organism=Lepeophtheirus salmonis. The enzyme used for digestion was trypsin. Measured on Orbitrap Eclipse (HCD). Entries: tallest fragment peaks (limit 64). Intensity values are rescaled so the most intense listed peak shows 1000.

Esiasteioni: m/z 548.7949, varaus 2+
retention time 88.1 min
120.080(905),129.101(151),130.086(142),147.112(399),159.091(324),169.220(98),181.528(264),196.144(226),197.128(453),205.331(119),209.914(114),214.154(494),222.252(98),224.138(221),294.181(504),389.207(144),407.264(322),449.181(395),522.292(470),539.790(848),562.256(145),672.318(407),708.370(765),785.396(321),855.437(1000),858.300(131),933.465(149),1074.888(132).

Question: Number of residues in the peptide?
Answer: 8 residues.

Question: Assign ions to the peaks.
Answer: 147.112 y1, 294.181 y2, 407.264 y3, 522.292 y4, 708.370 y5, 855.437 y6, 129.101 y1-18, 130.086 y1-17, 224.138 b2-18, 672.318 b5-18, 785.396 b6-18, 214.154 a2, 539.790 precursor-18(2+), 449.181 internal FWD, 120.080 immonium F, 159.091 immonium W

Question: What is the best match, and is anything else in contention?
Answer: {"QLFWDLFK": "99%"}

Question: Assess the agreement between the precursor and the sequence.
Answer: theoretical_mz=548.7949; error=-0.1 ppm.

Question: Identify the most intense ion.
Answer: m/z 855.437 is labelled y6, which refers to the last 6 residues (FWDLFK), charge 1+.

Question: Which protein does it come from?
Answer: Aminopeptidase (Npepps, A0A0K2TW69), residues 763 to 770 (not unique: other genes encoding it, 1).

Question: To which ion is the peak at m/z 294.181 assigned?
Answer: The ion observed at m/z 294.181 is y2. It represents the last 2 residues (FK), charge 1+.